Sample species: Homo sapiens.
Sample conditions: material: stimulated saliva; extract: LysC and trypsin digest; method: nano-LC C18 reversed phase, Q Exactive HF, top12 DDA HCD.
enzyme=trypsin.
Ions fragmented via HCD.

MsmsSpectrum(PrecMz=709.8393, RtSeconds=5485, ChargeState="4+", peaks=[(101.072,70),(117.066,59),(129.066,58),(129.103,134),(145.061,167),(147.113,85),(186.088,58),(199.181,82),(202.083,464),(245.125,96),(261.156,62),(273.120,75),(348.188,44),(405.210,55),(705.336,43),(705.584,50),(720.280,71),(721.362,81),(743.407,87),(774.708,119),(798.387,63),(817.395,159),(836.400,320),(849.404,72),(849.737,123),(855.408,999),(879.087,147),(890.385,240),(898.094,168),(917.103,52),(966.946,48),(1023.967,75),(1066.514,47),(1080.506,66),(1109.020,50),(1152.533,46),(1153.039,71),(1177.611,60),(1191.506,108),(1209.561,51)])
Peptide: SGGAGGGAC[+57.0215]GFRSGAGSFGSRSLYNLGSNK - 0.90
Mods: carbamidomethylation on C9 | Elemental formula: C117H182N40O41S | Precursor mass error: +6.1 ppm | Share of listed intensity explained: 75% | Cleavages seen: 13 of 29 | Source protein: Keratin, type II cytoskeletal 2 oral (KRT76, Q01546) | Protein positions: 36-65 | Measured neutral mass: 2835.328 Da | Residues the ladder does not order: G10-L26
Matched peaks: {"147.11": "y1", "261.16": "y2", "348.19": "y3", "405.21": "y4", "721.36": "y21+++", "774.71": "y22+++", "798.39": "y23+++", "817.40": "y24+++", "836.40": "y25+++", "855.41": "y26+++", "879.09": "y27+++", "898.09": "y28+++", "917.10": "y29+++", "145.06": "b2", "202.08": "b3", "273.12": "b4", "129.10": "y1-H2O", "1153.04": "y22-NH3++", "117.07": "a2", "245.13": "a4", "705.34": "prec-H2O++++", "705.58": "prec-NH3++++", "101.07": "internal GA-CO", "129.07": "internal GA", "186.09": "internal GGA"}